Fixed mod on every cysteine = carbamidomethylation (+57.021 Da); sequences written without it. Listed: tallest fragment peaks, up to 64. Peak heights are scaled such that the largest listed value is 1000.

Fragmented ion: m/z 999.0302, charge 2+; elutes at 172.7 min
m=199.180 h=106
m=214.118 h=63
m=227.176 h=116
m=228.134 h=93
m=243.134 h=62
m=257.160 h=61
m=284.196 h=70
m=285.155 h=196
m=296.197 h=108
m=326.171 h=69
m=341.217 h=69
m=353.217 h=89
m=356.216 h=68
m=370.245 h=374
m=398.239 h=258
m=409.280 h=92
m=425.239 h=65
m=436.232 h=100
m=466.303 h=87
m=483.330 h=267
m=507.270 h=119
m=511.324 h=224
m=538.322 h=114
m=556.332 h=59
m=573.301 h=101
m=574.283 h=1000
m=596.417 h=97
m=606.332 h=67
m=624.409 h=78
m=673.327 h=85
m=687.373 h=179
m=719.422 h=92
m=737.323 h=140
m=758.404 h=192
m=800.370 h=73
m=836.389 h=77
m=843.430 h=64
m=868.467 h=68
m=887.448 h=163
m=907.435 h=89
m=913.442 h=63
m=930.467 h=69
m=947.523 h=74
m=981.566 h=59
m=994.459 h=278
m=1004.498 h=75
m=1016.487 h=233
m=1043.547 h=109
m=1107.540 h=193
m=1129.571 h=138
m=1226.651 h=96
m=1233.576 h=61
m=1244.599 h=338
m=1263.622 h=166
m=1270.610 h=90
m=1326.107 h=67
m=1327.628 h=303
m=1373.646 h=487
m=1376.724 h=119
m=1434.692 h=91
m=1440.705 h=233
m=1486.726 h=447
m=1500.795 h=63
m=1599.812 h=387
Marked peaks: 574.283: y5 | 687.373: y6 | 758.404: y7 | 887.448: y8 | 1016.487: y9 | 1129.571: y10 | 1244.599: y11 | 1373.646: y12 | 1486.726: y13 | 1599.812: y14 | 228.134: b3 | 285.155: b4 | 398.239: b5 | 511.324: b6 | 624.409: b7 | 981.566: b10 | 257.160: y2-H2O | 370.245: a5 | 483.330: a6 | 596.417: a7 | 199.180: IL-CO internal | 227.176: IL internal | 243.134: LE internal | 284.196: GIL internal | 326.171: LPN(deam) internal | 341.217: LGGI internal | 356.216: LLE internal
Best hit: GLGGILLEDIEEALPN(deam)SQK
Match confidence: fair
Other possibilities: GLGGILLEDIEEALPNSQ(deam)K, speculative
These differ only in where the modification sits.
Protein: Transcription initiation factor IIE subunit beta (GTF2E2, P29084); Species: Homo sapiens; Observed mass: 1996.046 Da

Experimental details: Organism(s): Homo sapiens. Conditions of this sample: run type: fraction series; material: cell lysate tryptic digest; method: 2D SCX-RP UHPLC-MS/MS, long gradients; fraction: SCX 20 mM salt step. The digest was prepared with trypsin. Dissociation method: HCD.